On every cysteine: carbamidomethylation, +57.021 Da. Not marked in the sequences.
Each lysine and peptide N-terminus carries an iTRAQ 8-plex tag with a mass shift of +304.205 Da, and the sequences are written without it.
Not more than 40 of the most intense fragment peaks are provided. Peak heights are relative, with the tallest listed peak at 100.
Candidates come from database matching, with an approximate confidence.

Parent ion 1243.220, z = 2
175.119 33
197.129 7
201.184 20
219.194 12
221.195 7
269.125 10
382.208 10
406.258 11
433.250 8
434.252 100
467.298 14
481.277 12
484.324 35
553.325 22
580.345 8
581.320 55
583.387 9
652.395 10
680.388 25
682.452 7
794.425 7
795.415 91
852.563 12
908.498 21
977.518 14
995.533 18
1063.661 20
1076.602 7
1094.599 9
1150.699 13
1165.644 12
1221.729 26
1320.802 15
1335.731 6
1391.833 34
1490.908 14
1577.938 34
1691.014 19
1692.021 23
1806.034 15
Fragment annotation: 175.12 y1+, 197.13 internal-VP, 269.13 internal-PNG, 382.21 internal-PNGL, 406.26 a1+, 434.25 b1+, 467.30 y4-NH3+, 481.28 internal-PNGLV, 484.32 y4+, 553.33 a2+, 580.35 internal-PNGLVV, 581.32 b2+, 583.39 y5+, 652.40 a3+, 680.39 b3+, 682.45 y6+, 795.42 b4+, 852.56 y8+, 908.50 b5+, 977.52 b6-H2O+, 995.53 b6+, 1063.66 y10+, 1076.60 b7-H2O+, 1094.60 b7+, 1150.70 y11+, 1165.64 b8+, 1221.73 y12+, 1320.80 y13+, 1335.73 b10+, 1391.83 y14+, 1490.91 y15+, 1577.94 y16+, 1691.01 y17+, 1692.02 y17+ iso1, 1806.03 y18+
Peptide call: EFVDISVAVASPNGLVVPVLR
Match confidence: 0.99
Other contenders: none found
PTMs: only the fixed ones | Theoretical neutral mass: 2484.4259 Da | Cleavages seen: 16 of 20 | Protein match: dihydrolipoyllysine-residue succinyltransferase (PTTT1_LOCUS31782, A0A8J9SZL0) | Position in protein: 238-258 | Protein's organism: Phaeodactylum tricornutum | Stretches of unproven order: P12-N13, G14-L15, P18-L20

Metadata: The sample was taken from Phaeodactylum tricornutum. The sample: material: cells. The digestion used trypsin. The measurements were made on LTQ Orbitrap Velos.